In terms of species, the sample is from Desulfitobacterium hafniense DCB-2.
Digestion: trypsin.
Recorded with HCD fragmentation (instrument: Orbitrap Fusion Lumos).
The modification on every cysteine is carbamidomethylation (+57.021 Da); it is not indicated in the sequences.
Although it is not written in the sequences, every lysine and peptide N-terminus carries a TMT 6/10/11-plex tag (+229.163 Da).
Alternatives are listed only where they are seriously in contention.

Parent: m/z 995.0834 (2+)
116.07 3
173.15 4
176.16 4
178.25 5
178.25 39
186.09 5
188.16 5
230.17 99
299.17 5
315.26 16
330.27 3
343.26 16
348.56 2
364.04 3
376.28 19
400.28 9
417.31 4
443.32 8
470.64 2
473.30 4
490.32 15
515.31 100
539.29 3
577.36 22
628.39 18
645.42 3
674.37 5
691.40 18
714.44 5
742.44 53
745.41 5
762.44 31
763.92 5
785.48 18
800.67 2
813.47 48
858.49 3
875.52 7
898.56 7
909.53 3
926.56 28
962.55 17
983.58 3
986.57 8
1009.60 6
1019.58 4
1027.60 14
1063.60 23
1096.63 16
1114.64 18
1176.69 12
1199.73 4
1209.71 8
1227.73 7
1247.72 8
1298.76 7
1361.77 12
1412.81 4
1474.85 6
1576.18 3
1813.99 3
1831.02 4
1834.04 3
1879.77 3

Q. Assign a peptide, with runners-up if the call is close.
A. LGDINAITSIANSNK
How sure: 99%

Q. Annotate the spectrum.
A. y1 (376.28), y2 (490.32), y3 (577.36), y4 (691.40), y5 (762.44), y6 (875.52), y7 (962.55), y8 (1063.60), y9 (1176.69), y10 (1247.72), y11 (1361.77), y12 (1474.85), b1 (343.26), b2 (400.28), b3 (515.31), b4 (628.39), b5 (742.44), b6 (813.47), b7 (926.56), b8 (1027.60), b9 (1114.64), b10 (1227.73), b11 (1298.76), b12 (1412.81), y2-NH3 (473.30), y4-NH3 (674.37), y5-NH3 (745.41), y6-NH3 (858.49), b7-NH3 (909.53), b8-H2O (1009.60), b9-H2O (1096.63), b10-H2O (1209.71), a1 (315.26), a5 (714.44), a6 (785.48), a7 (898.56), a10 (1199.73), p-NH3++ (986.57), internal NA (186.09), internal INA (299.17), cleaved tag (230.17)